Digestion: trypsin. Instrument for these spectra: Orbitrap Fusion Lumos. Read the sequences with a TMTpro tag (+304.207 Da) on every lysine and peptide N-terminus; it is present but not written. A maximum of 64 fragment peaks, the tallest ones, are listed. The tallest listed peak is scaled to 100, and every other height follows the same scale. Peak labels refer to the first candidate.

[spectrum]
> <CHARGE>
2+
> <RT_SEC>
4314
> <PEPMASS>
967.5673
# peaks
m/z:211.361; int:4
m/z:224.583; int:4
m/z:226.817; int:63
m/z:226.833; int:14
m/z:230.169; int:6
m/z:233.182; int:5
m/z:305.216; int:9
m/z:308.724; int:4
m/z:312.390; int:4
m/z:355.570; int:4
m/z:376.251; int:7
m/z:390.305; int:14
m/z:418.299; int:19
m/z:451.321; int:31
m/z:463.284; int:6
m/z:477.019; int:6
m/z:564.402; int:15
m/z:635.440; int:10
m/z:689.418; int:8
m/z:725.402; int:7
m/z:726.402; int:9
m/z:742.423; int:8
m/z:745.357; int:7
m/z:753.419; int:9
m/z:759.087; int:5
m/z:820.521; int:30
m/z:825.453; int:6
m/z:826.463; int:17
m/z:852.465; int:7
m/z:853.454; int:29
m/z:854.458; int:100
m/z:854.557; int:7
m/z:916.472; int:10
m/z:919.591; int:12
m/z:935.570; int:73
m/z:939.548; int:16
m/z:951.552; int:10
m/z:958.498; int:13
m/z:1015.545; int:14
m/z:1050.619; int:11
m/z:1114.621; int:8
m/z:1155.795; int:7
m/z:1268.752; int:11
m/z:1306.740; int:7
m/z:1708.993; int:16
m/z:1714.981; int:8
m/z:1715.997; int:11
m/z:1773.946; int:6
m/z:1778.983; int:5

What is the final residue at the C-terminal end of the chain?
Lysine, i.e. K.

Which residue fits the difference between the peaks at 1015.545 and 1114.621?
The difference is 99.076, which corresponds to valine (V), residue mass 99.068.

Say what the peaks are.
451.321 -> y1+, 564.402 -> y2+, 635.440 -> y3+, 820.521 -> y5+, 919.591 -> y6+, 1268.752 -> y9+, 418.299 -> b1+, 753.419 -> b4+, 916.472 -> b5+, 1015.545 -> b6+, 1114.621 -> b7+, 689.418 -> b4-CH4SO+, 951.552 -> b6-CH4SO+, 1050.619 -> b7-CH4SO+, 1306.740 -> b10-CH4SO+, 390.305 -> a1+, 935.570 -> precursor-CH4SO++, 305.216 -> cleaved tag

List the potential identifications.
1. IM(+15.99)TSYVVGQALK, probability 0.99

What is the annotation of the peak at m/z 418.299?
Ion b1+ is the peak at m/z 418.299: the first residue (I), charge 1+.